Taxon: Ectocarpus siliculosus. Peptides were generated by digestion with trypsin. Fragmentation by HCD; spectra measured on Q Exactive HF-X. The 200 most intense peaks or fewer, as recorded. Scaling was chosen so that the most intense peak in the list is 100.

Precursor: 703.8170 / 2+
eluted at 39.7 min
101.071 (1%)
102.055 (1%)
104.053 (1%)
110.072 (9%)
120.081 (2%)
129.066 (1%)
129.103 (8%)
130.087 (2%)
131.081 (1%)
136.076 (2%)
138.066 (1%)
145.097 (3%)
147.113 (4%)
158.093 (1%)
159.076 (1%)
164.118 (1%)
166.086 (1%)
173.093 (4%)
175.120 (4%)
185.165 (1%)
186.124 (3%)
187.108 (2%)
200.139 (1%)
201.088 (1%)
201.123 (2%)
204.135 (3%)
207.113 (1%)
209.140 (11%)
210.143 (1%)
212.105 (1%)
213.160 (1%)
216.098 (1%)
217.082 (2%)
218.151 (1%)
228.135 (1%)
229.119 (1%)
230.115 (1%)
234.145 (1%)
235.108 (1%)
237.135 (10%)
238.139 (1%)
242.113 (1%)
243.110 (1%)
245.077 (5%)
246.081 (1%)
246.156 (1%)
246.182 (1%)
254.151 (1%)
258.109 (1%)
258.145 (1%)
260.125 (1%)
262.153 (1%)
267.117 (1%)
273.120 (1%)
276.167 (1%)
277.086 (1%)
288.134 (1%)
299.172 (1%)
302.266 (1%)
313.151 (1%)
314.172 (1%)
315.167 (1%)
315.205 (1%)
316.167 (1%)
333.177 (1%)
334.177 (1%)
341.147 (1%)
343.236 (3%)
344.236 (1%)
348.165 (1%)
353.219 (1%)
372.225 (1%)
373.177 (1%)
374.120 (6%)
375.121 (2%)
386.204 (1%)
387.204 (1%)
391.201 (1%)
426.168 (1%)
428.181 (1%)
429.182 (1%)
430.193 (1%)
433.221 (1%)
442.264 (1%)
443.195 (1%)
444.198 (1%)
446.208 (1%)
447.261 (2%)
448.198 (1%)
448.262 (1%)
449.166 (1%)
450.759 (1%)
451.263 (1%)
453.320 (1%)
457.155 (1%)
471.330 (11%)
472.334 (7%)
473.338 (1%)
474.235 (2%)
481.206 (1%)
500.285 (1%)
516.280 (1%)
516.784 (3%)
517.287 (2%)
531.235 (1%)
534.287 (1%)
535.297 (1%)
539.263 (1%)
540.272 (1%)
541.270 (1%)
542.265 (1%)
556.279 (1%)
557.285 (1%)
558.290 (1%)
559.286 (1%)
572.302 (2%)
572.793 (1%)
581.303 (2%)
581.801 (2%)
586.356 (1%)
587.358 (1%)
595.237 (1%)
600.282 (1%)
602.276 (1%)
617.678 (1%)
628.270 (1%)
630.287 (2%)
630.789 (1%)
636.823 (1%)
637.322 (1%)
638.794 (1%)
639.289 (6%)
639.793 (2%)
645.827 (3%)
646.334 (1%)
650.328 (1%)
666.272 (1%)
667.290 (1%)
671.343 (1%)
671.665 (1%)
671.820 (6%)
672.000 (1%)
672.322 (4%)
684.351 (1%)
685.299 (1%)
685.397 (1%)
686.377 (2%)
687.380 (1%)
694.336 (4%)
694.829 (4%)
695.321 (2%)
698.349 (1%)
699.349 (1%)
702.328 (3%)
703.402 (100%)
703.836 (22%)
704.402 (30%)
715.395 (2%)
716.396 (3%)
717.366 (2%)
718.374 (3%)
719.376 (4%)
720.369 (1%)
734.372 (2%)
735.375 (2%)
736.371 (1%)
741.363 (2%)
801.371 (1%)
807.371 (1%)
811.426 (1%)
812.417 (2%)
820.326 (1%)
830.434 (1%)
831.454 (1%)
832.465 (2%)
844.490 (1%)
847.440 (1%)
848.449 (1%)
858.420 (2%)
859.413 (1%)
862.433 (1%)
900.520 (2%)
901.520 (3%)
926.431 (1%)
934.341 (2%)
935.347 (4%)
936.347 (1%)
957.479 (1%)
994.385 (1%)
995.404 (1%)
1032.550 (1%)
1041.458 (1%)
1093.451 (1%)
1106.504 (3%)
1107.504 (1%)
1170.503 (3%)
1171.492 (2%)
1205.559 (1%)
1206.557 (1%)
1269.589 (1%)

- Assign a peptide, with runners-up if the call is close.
  HVEDFIAM(ox)DEGK, probability 0.99

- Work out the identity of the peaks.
  102.055 [imm(E)], 104.053 [imm(M)], 110.072 [imm(H)], 120.081 [imm(F)], 129.103 [y(1)-H2O], 130.087 [y(1)-NH3], 147.113 [y(1)], 186.124 [y(2)-H2O], 187.108 [y(2)-NH3], 204.135 [y(2)], 209.140 [a(2)], 210.143 [a(2) iso1], 237.135 [b(2)], 238.139 [b(2) iso1], 315.167 [y(3)-H2O], 333.177 [y(3)], 348.165 [b(3)-H2O], 430.193 [y(4)-H2O], 448.198 [y(4)], 481.206 [b(4)], 595.237 [y(5)], 600.282 [a(5)], 602.276 [y(6)-CH4SO], 628.270 [b(5)], 666.272 [y(6)], 671.820 [precursor-CH4SO++], 672.322 [precursor-CH4SO++ iso1], 741.363 [b(6)], 862.433 [y(8)-CH4SO], 926.431 [y(8)], 1041.458 [y(9)], 1106.504 [y(10)-CH4SO], 1107.504 [y(10)-CH4SO iso1], 1170.503 [y(10)]

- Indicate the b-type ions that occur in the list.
  b2, b4, b5 and b6.